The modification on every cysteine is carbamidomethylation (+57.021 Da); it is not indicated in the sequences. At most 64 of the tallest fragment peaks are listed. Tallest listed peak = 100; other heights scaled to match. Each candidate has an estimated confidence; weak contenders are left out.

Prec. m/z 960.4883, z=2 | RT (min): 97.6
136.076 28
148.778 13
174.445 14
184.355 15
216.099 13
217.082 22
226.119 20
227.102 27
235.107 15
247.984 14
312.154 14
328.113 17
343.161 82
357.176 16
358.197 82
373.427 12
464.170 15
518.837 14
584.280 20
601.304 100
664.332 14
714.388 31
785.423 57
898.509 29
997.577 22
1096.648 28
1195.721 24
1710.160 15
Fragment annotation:
- y6, 601.304
- y7 +L, 714.388
- y8 +A, 785.423
- y9 +L, 898.509
- y10 +V, 997.577
- y11 +V, 1096.648
- y12 +V, 1195.721
- b2 +DT, 217.082
- y6-NH3, 584.280
- b3-H2O, 328.113
- int PGA, 226.119
- imm Y, 136.076
Proposed sequence: DTEDTYVVVLALPGANSR
ID confidence: 90%
Calculated mass: 1918.9636 Da
Intensity explained: 51%
Bonds covered: 8 of 17
Source protein: Heat shock protein 42 (HSP42, Q12329)
Protein's organism: Saccharomyces cerevisiae
Precursor neutral mass: 1918.962 Da
Peptide ends: one end was not made by the enzyme

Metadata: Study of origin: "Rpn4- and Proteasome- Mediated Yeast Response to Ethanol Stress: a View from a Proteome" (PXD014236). Sample organism: Saccharomyces cerevisiae. Experimental condition: medium: YPD. Enzyme used for proteolysis: trypsin. These spectra were measured on Q Exactive HF.